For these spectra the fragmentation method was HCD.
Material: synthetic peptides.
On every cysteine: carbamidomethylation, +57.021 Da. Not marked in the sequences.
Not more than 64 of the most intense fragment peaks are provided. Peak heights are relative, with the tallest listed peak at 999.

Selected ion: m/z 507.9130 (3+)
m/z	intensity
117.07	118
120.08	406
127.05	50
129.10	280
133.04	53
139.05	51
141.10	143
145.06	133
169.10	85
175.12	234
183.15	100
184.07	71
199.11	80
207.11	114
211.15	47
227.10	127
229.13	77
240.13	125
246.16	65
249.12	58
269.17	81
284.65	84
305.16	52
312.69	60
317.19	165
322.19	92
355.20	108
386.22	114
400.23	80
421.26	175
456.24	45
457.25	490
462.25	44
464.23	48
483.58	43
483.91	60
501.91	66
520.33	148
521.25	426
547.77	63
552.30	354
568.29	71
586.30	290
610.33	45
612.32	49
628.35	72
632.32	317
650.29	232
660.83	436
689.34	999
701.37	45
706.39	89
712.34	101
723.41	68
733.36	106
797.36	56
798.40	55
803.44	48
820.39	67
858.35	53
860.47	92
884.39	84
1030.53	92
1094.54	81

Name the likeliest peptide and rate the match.
GSGGCSRGPGEVVFR
P(correct): 99%

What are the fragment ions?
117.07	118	a2+
120.08	406	immonium F
127.05	50	b2-H2O+
129.10	280	n/a
133.04	53	immonium C(cam)
139.05	51	n/a
141.10	143	n/a
145.06	133	b2+
169.10	85	n/a
175.12	234	y1+
183.15	100	n/a
184.07	71	b3-H2O+
199.11	80	n/a
207.11	114	n/a
211.15	47	n/a
227.10	127	n/a
229.13	77	n/a
240.13	125	n/a
246.16	65	n/a
249.12	58	n/a
269.17	81	n/a
284.65	84	n/a
305.16	52	y2-NH3+
312.69	60	n/a
317.19	165	n/a
322.19	92	y2+
355.20	108	n/a
386.22	114	n/a
400.23	80	n/a
421.26	175	y3+
456.24	45	n/a
457.25	490	n/a
462.25	44	n/a
464.23	48	n/a
483.58	43	n/a
483.91	60	n/a
501.91	66	precursor-H2O+++
520.33	148	y4+
521.25	426	n/a
547.77	63	n/a
552.30	354	y10++
568.29	71	n/a
586.30	290	n/a
610.33	45	n/a
612.32	49	n/a
628.35	72	n/a
632.32	317	y11++
650.29	232	n/a
660.83	436	y12++
689.34	999	y13++
701.37	45	n/a
706.39	89	y6+
712.34	101	n/a
723.41	68	n/a
733.36	106	n/a
797.36	56	n/a
798.40	55	n/a
803.44	48	y7+
820.39	67	n/a
858.35	53	n/a
860.47	92	y8+
884.39	84	n/a
1030.53	92	n/a
1094.54	81	n/a

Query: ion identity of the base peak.
Peak at m/z 689.34, assigned y13++: the last 13 residues (GGCSRGPGEVVFR), charge 2+.

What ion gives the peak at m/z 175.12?
m/z: 175.12 | Ion: y1+ | Description: the last residue (R), charge 1+

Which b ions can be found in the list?
b2.